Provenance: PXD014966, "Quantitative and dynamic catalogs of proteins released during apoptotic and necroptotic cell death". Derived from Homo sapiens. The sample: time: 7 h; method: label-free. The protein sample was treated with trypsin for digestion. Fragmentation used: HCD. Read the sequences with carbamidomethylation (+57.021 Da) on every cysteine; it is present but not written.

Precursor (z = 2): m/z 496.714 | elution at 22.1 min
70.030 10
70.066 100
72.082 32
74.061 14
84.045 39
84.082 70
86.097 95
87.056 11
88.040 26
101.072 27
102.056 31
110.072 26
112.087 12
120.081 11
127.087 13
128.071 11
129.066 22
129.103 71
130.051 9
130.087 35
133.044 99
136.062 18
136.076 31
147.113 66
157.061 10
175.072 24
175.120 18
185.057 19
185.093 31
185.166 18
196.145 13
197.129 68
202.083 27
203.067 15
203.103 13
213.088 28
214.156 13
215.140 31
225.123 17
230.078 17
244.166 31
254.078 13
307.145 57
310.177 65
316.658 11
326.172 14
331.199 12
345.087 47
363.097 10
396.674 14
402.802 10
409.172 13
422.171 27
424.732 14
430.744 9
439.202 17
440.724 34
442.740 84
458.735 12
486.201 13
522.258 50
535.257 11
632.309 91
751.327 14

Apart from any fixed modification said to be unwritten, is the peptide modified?
Modifications to report: none.

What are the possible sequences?
DPEEDYPK [99%]

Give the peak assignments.
y1 at 147.113, y2 at 244.166, y4 at 522.258, y7++ at 439.202, b2 at 213.088, y1-H2O at 129.103, y1-NH3 at 130.087, a1 at 88.040, a2 at 185.093, imm(P) at 70.066, imm(E-H2O) at 84.045, imm(K-NH3) at 84.082, imm(E) at 102.056, imm(Y) at 136.076
Apparently also in the isolation window: DSCPLDCK/2 at m/z 497.70, with b2 at 203.067, y2 at 307.145, b3 at 363.097, y3 at 422.171, y4 at 535.257, y5 at 632.309